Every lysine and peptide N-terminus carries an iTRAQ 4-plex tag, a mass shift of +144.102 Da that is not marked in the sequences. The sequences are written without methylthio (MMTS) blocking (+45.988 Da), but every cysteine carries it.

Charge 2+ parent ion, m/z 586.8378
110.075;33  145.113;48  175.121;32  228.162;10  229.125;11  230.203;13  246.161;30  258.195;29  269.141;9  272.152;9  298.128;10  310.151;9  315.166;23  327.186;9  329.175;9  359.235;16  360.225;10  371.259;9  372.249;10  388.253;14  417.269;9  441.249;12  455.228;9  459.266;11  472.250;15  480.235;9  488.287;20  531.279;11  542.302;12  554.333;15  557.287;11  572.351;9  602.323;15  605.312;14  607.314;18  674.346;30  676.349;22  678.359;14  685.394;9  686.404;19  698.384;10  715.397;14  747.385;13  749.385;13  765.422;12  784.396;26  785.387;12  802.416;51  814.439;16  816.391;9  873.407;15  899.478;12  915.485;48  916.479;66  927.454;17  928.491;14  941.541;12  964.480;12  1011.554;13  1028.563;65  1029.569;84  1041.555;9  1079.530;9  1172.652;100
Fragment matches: 175.121 is y1 | 258.195 is b1 | 359.235 is y3 | 488.287 is y4 | 674.346 is y6 | 685.394 is b5 | 784.396 is y7-H2O | 785.387 is y7-NH3 | 802.416 is y7 | 814.439 is b6 | 915.485 is y8
Proposed sequence: LLQGEEALR, secure, 99%
Modified residues: only the fixed ones | Monoisotopic mass: 1171.6683 Da | Mass error: -6.2 ppm | Cleavages seen: 6 of 8 | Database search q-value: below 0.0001 | Taxon: Acidithiobacillus ferrooxidans | Observed mass: 1171.661 Da | Residues the ladder does not order: G4-E5, A7-L8

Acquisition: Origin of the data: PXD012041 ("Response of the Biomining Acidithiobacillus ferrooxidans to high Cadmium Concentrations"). The sample derives from Acidithiobacillus ferrooxidans ATCC 53993. Recorded for this sample: strain: ATCC 53993; material: cells; itraq mix: control (114), adapted to 100 mM CdSO4 (115), 60 min shock in 75 mM CdSO4 (116). The proteins had been digested by trypsin. Measurements were performed with TripleTOF 5600 as the instrument.